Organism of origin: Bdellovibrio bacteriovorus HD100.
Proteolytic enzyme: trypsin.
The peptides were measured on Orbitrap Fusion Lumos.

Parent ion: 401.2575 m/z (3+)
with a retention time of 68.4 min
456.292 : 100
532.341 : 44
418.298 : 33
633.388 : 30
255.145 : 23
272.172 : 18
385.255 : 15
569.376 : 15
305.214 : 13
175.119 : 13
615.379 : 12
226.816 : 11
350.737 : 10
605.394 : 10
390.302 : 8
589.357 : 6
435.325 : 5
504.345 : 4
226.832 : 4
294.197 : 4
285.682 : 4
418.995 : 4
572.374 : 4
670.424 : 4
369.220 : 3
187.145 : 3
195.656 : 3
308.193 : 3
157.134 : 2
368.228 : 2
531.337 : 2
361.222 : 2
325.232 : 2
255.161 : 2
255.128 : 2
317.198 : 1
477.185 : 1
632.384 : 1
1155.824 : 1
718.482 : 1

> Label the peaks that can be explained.
y1 +R = 175.119, y2 +P = 272.172, y3 +L = 385.255, y4 +A = 456.292, y5 +L = 569.376, y6 +T = 670.424, b1 +(tmtpro)-L = 418.298, b2 +N = 532.341, b3 +T = 633.388, y2-NH3 = 255.145, y3-NH3 = 368.228, b3-H2O = 615.379, a1 = 390.302, a2 = 504.345, a3 = 605.394, tag ion = 305.214

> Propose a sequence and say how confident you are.
(tmtpro)-LNTLALPR 99%

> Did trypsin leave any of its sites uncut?
None were missed.

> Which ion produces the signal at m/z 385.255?
m/z 385.255, ion y3, the last 3 residues (LPR), charge 1+.